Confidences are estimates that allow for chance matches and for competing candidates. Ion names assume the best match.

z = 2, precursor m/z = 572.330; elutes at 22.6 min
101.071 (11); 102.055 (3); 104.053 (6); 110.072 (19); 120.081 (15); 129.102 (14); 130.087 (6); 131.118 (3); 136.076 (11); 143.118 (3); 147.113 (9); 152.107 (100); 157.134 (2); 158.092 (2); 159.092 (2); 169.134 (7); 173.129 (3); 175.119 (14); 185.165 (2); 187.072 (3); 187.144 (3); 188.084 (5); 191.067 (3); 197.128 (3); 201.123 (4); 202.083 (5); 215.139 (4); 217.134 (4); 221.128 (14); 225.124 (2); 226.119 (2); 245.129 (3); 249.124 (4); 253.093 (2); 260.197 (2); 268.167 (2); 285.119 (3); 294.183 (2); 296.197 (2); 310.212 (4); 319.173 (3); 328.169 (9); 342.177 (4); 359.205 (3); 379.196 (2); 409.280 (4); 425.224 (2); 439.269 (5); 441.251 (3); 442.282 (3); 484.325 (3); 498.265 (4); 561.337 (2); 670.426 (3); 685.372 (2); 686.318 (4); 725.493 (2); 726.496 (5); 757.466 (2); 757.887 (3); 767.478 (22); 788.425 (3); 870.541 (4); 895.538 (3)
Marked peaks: y(1) 175.119 | y(3) 484.325 | y(5) 670.426 | y(6) 767.478 | y(7) 895.538 | b(2) 249.124 | y(1)-NH3 158.092 | y(7)-H2O 2+ 439.269 | a(2) 221.128 | int. VLK(cr) 409.280 | Imm-Q 101.071 | Imm-F 120.081
Candidates:
- TFQPSVLK(cr)R, probability 99%
Modifications: crotonylation on K8 | Taxon: Escherichia coli

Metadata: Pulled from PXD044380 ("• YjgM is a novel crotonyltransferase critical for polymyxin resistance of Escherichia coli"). The analysed material came from Escherichia coli. Peptides were generated by digestion with trypsin. MS instrument: Q Exactive | fragmentation: HCD.